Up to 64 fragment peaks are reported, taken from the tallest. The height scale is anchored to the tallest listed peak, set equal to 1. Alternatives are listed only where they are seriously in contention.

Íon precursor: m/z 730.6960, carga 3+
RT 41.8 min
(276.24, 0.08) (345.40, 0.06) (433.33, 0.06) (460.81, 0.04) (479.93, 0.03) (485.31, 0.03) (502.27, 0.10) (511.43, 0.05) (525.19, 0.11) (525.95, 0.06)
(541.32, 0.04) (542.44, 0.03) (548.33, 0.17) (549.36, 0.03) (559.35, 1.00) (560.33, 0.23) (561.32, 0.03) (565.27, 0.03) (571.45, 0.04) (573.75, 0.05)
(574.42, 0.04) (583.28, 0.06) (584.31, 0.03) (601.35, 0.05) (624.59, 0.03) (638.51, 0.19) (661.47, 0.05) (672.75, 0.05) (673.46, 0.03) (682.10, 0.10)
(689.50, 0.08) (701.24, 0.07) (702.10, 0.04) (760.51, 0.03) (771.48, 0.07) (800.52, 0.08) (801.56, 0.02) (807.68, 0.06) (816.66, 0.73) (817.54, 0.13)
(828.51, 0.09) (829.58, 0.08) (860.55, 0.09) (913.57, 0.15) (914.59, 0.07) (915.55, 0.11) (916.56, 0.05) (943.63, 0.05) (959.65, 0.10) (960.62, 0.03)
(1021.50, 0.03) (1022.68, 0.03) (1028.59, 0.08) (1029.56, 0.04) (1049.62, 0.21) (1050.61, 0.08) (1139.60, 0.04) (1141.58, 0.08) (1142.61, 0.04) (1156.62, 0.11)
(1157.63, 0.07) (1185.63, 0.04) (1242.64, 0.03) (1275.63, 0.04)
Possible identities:
1) (itraq8)-LRDAC(cam)EPESGPDPSTVR - 99%
Mods: an iTRAQ 8-plex tag on the N-terminus and carbamidomethylation on C5
Chemical formula: C83[13C]7H148N27[15N]O33S
Calculated mass: 2189.0689 Da
Precursor mass error: -1.3 ppm
Intensity explained: 58%
Bond coverage: 9 of 16
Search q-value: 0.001
Source protein: Protein bassoon (Bsn, O88778)
Location: 2556-2572
Order not fixed by the main ion series: L1-R2, P7-E8, P11-D12, P13-R17
Annotation:
(276.24, 0.08)(unassigned) (345.40, 0.06)(b3 2+) (433.33, 0.06)(unassigned) (460.81, 0.04)(b5 2+) (479.93, 0.03)(unassigned) (485.31, 0.03)(unassigned) (502.27, 0.10)(unassigned) (511.43, 0.05)(unassigned) (525.19, 0.11)(b6 2+) (525.95, 0.06)(unassigned)
(541.32, 0.04)(unassigned) (542.44, 0.03)(unassigned) (548.33, 0.17)(unassigned) (549.36, 0.03)(unassigned) (559.35, 1.00)(y5) (560.33, 0.23)(y5 M+1) (561.32, 0.03)(unassigned) (565.27, 0.03)(unassigned) (571.45, 0.04)(y11 2+) (573.75, 0.05)(unassigned)
(574.42, 0.04)(b2) (583.28, 0.06)(unassigned) (584.31, 0.03)(unassigned) (601.35, 0.05)(unassigned) (624.59, 0.03)(unassigned) (638.51, 0.19)(b8 2+) (661.47, 0.05)(a3) (672.75, 0.05)(unassigned) (673.46, 0.03)(unassigned) (682.10, 0.10)(b9 2+)
(689.50, 0.08)(b3) (701.24, 0.07)(unassigned) (702.10, 0.04)(unassigned) (760.51, 0.03)(b4) (771.48, 0.07)(y7) (800.52, 0.08)(unassigned) (801.56, 0.02)(unassigned) (807.68, 0.06)(unassigned) (816.66, 0.73)(b12 2+) (817.54, 0.13)(unassigned)
(828.51, 0.09)(y8) (829.58, 0.08)(unassigned) (860.55, 0.09)(unassigned) (913.57, 0.15)(unassigned) (914.59, 0.07)(unassigned) (915.55, 0.11)(y9) (916.56, 0.05)(y9 M+1) (943.63, 0.05)(unassigned) (959.65, 0.10)(unassigned) (960.62, 0.03)(unassigned)
(1021.50, 0.03)(unassigned) (1022.68, 0.03)(unassigned) (1028.59, 0.08)(unassigned) (1029.56, 0.04)(unassigned) (1049.62, 0.21)(b6) (1050.61, 0.08)(b6 M+1) (1139.60, 0.04)(unassigned) (1141.58, 0.08)(y11) (1142.61, 0.04)(y11 M+1) (1156.62, 0.11)(unassigned)
(1157.63, 0.07)(unassigned) (1185.63, 0.04)(unassigned) (1242.64, 0.03)(unassigned) (1275.63, 0.04)(b8)

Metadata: The analysed material came from Rattus rattus. Sample details: material: INS-1E insulinoma cells; strain: INS-1E. The peptides come from proteins digested with trypsin. Spectra from LTQ Orbitrap Velos, fragmentation method CID. Low-resolution MS/MS; allow 0.5 m/z on fragment masses.